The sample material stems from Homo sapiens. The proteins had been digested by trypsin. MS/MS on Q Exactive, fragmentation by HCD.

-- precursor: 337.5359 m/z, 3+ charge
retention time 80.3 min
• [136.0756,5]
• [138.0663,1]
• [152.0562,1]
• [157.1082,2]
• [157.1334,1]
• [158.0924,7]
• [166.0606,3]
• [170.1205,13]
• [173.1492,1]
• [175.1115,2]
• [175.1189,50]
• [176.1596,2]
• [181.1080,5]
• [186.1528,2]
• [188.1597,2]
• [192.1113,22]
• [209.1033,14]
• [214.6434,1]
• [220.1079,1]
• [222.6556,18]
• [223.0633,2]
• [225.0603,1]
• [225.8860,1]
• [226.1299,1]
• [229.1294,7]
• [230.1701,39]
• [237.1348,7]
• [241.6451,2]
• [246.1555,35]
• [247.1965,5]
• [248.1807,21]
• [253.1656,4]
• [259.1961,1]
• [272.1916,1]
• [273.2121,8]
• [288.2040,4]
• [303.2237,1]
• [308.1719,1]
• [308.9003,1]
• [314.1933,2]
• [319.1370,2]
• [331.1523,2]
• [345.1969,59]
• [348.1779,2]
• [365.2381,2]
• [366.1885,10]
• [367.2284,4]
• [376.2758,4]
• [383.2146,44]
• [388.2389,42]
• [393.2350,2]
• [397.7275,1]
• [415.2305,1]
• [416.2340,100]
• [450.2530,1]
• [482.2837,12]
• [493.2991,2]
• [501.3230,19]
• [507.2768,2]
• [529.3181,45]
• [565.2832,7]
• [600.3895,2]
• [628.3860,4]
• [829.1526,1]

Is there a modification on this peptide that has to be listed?
Yes, as follows: a TMT 6/10/11-plex tag on the N-terminus.

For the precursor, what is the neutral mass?
Evaluating 3 × (m/z − 1.00728) gives 1009.586 Da.

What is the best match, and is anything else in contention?
(tmt)-DALVHAR
Confidence in the match: almost certain, 99%

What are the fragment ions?
ion	m/z
y1	175.1189
y2	246.1555
y3	383.2146
y3^2	192.1113
y4	482.2837
y4^2	241.6451
b1	345.1969
b2	416.2340
b3	529.3181
b4	628.3860
y1-18	157.1082
y1-17	158.0924
y2-17	229.1294
y3-17	366.1885
a2	388.2389
a3	501.3230
a4	600.3895
int(HA-28)	181.1080
int(HA)	209.1033
int(VH)	237.1348
int(VHA)	308.1719
intact tag	230.1701

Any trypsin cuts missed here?
The peptide contains none.

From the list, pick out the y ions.
y1, y2, y3 and y4.

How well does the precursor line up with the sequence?
With a calculated m/z of 337.5363, the error comes to -1.3 ppm.

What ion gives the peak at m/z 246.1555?
m/z 246.1555 corresponds to y2, i.e. the last 2 residues (AR), charge 1+.